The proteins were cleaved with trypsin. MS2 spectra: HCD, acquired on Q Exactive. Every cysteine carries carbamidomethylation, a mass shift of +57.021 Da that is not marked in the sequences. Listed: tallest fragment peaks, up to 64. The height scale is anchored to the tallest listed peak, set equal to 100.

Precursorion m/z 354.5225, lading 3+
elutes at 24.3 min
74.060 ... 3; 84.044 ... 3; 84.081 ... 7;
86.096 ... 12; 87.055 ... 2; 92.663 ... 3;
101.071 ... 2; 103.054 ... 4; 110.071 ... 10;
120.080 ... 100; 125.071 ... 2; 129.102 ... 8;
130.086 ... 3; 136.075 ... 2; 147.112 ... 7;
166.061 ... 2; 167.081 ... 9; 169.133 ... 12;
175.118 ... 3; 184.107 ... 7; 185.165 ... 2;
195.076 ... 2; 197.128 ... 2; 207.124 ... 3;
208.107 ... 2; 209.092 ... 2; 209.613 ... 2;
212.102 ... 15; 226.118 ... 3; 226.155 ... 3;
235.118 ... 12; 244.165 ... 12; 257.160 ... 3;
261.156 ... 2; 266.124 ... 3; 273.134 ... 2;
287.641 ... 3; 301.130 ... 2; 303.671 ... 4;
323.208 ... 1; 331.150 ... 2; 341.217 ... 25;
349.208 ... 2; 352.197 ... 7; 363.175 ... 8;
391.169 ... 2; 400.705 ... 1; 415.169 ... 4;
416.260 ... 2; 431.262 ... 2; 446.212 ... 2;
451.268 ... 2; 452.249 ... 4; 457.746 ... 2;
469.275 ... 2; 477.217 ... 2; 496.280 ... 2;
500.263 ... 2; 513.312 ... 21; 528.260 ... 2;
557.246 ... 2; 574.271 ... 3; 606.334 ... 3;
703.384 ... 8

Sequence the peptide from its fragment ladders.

With a charge of 3+, the precursor at m/z 354.5225 amounts to 1060.546 Da as a neutral molecule.

In the y series, reading runs from the C-terminus and begins at water plus a proton (19.018):
y1 147.112: +128.094 = K
y2 244.165: +97.053 = P
y3 341.217: +97.052 = P
y4 469.275: +128.058 = Q
y5 606.334: +137.059 = H
y6 703.384: +97.050 = P
Taking the last y ion from MH+ leaves 358.17 = a stretch of undetermined residues

From these steps alone: <gap 358.17>PHQPPK.

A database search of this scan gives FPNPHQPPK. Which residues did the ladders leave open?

The gap of 358.17 is FPN, calculated 358.164.
The peptide's calculated mass is 1060.545 Da.

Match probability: 99%
Fragment matches: 147.112 = y1, 74.060 = y1(2+), 244.165 = y2, 341.217 = y3, 469.275 = y4, 606.334 = y5, 303.671 = y5(2+), 703.384 = y6, 352.197 = y6(2+), 457.746 = y8(2+), 129.102 = y1-18, 130.086 = y1-17, 226.155 = y2-18, 323.208 = y3-18, 451.268 = y4-18, 452.249 = y4-17, 400.705 = y7-17(2+), 184.107 = int PN-28, 207.124 = int PH-28, 212.102 = int PN, 226.118 = int QP, 235.118 = int PH, 266.124 = int HQ, 363.175 = int PHQ, 446.212 = int PNPH, 477.217 = int NPHQ, 574.271 = int PNPHQ, 84.044 = Imm-Q-17, 84.081 = Imm-K-17, 87.055 = Imm-N, 101.071 = Imm-Q, 110.071 = Imm-H, 120.080 = Imm-F